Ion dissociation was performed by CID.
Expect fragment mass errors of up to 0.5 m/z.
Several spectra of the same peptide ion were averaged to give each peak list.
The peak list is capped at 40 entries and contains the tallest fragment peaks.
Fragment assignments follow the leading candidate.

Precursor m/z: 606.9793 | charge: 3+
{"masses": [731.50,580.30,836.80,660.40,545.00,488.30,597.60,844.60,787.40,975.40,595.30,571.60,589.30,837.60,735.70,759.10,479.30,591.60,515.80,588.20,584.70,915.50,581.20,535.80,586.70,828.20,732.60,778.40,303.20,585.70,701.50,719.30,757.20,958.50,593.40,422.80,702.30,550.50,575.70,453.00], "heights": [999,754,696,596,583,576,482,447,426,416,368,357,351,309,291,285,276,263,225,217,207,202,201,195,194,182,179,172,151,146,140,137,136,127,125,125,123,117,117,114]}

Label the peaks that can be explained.
| m/z | ion |
|---|---|
| 303.20 | y3 |
| 660.40 | y6 |
| 731.50 | y7 |
| 844.60 | y8 |
| 422.80 | y8++ |
| 915.50 | y9 |
| 719.30 | b6 |
| 453.00 | b8++ |
| 975.40 | b9 |
| 488.30 | b9++ |
| 545.00 | b10++ |
| 580.30 | b11++ |
| 759.10 | b14++ |
| 787.40 | b15++ |
| 836.80 | b16++ |
| 701.50 | b6-H2O |
| 479.30 | b9-H2O++ |
| 535.80 | b10-H2O++ |
| 571.60 | b11-H2O++ |
| 778.40 | b15-H2O++ |
| 828.20 | b16-H2O++ |
| 732.60 | y7 M+1 |

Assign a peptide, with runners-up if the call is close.
QVSFEQGQALADELGVK
Confidence in the match: very strong

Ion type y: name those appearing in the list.
y3, y6, y7, y8 and y9.

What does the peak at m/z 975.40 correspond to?
The ion b9 gives the peak at m/z 975.40; it corresponds to the first 9 residues (QVSFEQGQA), charge 1+.